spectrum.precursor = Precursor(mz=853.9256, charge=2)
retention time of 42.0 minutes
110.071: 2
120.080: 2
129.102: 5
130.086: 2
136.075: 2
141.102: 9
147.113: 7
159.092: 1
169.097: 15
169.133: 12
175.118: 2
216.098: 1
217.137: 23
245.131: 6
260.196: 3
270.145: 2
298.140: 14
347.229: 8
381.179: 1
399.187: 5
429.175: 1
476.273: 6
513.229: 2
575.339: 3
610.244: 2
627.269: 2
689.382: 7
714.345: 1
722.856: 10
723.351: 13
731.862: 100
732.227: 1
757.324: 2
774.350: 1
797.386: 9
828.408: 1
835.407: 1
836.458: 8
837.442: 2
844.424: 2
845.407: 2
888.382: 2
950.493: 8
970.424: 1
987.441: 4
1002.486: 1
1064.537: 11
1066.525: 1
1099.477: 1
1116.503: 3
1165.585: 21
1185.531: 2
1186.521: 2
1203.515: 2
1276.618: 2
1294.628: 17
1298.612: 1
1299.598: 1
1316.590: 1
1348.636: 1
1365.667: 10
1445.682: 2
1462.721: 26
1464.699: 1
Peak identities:
y1 +K 147.113
y2 +L 260.196
y3 +S 347.229
y4 +E 476.273
y5 +V 575.339
y6 +N 689.382
y7 +F 836.458
y8 +N 950.493
y9 +N 1064.537
y10 +T 1165.585
y11 +E 1294.628
y12 +A 1365.667
y13 +P 1462.721
y13(2+) 731.862
y14(2+) +M 797.386
b2 +IM 245.131
y1-H2O 129.102
y1-NH3 130.086
y11-H2O 1276.618
y12-NH3 1348.636
y13-NH3 1445.682
y13-H2O(2+) 722.856
y13-NH3(2+) 723.351
a2 217.137
precursor-NH3(2+) 845.407
internal-PA-CO 141.102
internal-PA 169.097
internal-TN 216.098
internal-PAE 298.140
internal-PAET 399.187
internal-PAETN 513.229
internal-PAETNN 627.269
imm(F) 120.080
Possible peptides:
  IMPAETNNFNVESLK: 99%
Theoretical neutral mass: 1705.8345 Da
Intensity explained: 85%
Cleavages seen: 14 of 14
Precursor neutral mass: 1705.837 Da

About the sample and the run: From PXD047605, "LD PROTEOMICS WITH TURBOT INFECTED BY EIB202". Derived from Scophthalmus maximus. Sample details: material: liver lipid droplets; time: 48 hours post-injection; treatment: PBS injection (control). The enzyme used for digestion was trypsin. Run on Q Exactive HF, fragmented with HCD.